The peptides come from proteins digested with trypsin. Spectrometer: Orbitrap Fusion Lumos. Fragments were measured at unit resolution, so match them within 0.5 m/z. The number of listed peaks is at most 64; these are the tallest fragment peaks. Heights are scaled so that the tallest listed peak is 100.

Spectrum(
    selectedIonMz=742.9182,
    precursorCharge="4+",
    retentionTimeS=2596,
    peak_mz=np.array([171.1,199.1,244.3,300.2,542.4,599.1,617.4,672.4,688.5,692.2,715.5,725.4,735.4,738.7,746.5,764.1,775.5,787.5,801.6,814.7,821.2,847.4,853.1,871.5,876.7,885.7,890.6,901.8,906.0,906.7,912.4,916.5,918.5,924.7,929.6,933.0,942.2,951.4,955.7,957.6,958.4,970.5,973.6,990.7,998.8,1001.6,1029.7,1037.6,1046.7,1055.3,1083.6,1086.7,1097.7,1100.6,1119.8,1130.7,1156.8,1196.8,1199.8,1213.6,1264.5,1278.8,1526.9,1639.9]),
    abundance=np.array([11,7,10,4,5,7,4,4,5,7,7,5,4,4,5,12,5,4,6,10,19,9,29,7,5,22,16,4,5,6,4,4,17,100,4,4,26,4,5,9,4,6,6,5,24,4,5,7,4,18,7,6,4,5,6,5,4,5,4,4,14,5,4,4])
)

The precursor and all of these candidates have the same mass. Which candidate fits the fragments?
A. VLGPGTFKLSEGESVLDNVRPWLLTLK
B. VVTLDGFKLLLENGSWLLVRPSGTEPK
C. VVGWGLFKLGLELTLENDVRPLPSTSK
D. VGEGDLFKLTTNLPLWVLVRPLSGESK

B fits best.

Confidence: high, 99%
Fragment assignments:
171.1,a2
199.1,b2
244.3,y2
300.2,b3
542.4,y10²⁺
599.1,y11²⁺
715.5,y7
735.4,y13²⁺
764.1,y14²⁺
814.7,y22³⁺
821.2,y15²⁺
853.1,y23³⁺
871.5,y8
885.7,y16²⁺
890.6,y24³⁺
918.5,y25-H2O³⁺ or y25-NH3³⁺
942.2,y17²⁺
957.6,y26³⁺
970.5,y9
973.6,b9
998.8,y18²⁺
1055.3,y19²⁺
1083.6,y10
1086.7,b10
1196.8,y11
1199.8,b11
1278.8,y23²⁺
1526.9,y14